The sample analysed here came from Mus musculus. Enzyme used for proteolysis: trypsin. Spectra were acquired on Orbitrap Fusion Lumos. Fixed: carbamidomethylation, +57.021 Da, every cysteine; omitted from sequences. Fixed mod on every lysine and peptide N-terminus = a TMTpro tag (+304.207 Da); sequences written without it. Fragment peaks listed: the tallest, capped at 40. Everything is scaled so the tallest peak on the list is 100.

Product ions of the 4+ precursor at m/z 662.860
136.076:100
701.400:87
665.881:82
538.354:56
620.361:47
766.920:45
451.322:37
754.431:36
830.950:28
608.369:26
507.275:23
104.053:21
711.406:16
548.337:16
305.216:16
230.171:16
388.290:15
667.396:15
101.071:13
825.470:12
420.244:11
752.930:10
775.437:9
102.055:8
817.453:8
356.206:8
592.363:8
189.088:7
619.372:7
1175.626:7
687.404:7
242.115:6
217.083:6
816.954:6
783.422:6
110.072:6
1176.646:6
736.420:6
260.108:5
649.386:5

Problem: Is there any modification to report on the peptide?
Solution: The answer is no.

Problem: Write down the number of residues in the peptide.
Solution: Residues: 15.

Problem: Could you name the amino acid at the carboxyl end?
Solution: Lysine [K].

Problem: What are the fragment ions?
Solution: immonium Q 101.071; immonium E 102.055; immonium M 104.053; immonium Y 136.076; internal-SE-CO 189.088; internal-SE 217.083; internal-MQ 260.108; cleaved tag 305.216; b1 420.244; y1 451.322; b2 507.275; y2 538.354; internal-KD 548.337; a3 592.363; b5++ 608.369; internal-KDA 619.372; b3 620.361; y3-H2O 649.386; b6++ 665.881; y3 667.396; b7++ 701.400; internal-YKD 711.406; y4-H2O 736.420; y4 754.431; b8++ 766.920; b4 783.422; y5 825.470; b9++ 830.950

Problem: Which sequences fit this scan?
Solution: DSLYKDAMQYASESK [99%]